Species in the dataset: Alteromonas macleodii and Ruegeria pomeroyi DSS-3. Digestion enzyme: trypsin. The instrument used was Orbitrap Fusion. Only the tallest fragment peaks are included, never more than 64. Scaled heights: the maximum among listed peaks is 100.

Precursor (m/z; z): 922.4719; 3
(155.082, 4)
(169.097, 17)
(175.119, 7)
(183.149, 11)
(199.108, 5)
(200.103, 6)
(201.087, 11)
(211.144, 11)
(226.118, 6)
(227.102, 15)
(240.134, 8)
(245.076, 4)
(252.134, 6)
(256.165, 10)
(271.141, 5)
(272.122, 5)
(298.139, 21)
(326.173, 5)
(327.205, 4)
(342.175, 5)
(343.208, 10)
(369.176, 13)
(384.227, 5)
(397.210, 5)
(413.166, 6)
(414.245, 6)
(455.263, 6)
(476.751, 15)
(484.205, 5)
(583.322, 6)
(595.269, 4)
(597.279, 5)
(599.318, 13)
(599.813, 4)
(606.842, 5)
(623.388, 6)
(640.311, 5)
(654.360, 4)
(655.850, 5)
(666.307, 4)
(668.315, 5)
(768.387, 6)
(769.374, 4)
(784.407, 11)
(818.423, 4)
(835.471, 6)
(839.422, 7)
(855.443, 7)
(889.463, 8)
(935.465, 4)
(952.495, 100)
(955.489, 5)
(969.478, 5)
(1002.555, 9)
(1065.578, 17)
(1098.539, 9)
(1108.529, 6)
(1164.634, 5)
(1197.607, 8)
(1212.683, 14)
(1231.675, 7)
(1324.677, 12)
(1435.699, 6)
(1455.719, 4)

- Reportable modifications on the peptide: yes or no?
  No reportable modification.

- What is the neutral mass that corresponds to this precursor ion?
  From (m/z − 1.00728) × 3 we get 2764.394 Da.

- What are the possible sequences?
  AALAGAGAATVDEVLMGCVLPAGQGQAPAR
Certainty: confident, 99%

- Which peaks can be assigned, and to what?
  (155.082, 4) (?)
(169.097, 17) (internal PA)
(175.119, 7) (y1)
(183.149, 11) (internal LP-CO)
(199.108, 5) (?)
(200.103, 6) (internal QA)
(201.087, 11) (?)
(211.144, 11) (internal LP)
(226.118, 6) (internal PAG)
(227.102, 15) (?)
(240.134, 8) (internal APA)
(245.076, 4) (internal DE)
(252.134, 6) (?)
(256.165, 10) (b3)
(271.141, 5) (internal AGAA)
(272.122, 5) (?)
(298.139, 21) (?)
(326.173, 5) (?)
(327.205, 4) (b4)
(342.175, 5) (?)
(343.208, 10) (y3)
(369.176, 13) (?)
(384.227, 5) (b5)
(397.210, 5) (?)
(413.166, 6) (?)
(414.245, 6) (y4)
(455.263, 6) (b6)
(476.751, 15) (y10^2)
(484.205, 5) (?)
(583.322, 6) (b8)
(595.269, 4) (?)
(597.279, 5) (?)
(599.318, 13) (y6)
(599.813, 4) (?)
(606.842, 5) (?)
(623.388, 6) (?)
(640.311, 5) (?)
(654.360, 4) (b9)
(655.850, 5) (?)
(666.307, 4) (?)
(668.315, 5) (?)
(768.387, 6) (?)
(769.374, 4) (?)
(784.407, 11) (y8)
(818.423, 4) (?)
(835.471, 6) (?)
(839.422, 7) (?)
(855.443, 7) (y9)
(889.463, 8) (?)
(935.465, 4) (y10-NH3)
(952.495, 100) (y10)
(955.489, 5) (?)
(969.478, 5) (?)
(1002.555, 9) (?)
(1065.578, 17) (y11)
(1098.539, 9) (b13)
(1108.529, 6) (?)
(1164.634, 5) (y12)
(1197.607, 8) (b14)
(1212.683, 14) (?)
(1231.675, 7) (?)
(1324.677, 12) (y14)
(1435.699, 6) (?)
(1455.719, 4) (y15)

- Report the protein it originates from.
  Acetyl-CoA C-acetyltransferase (SPO3408, Q5LN04, Ruegeria pomeroyi), residues 36 to 65.

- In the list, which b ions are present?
  b3, b4, b5, b6, b8, b9, b13 and b14.

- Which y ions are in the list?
  y1, y3, y4, y6, y8, y9, y10, y11, y12, y14 and y15.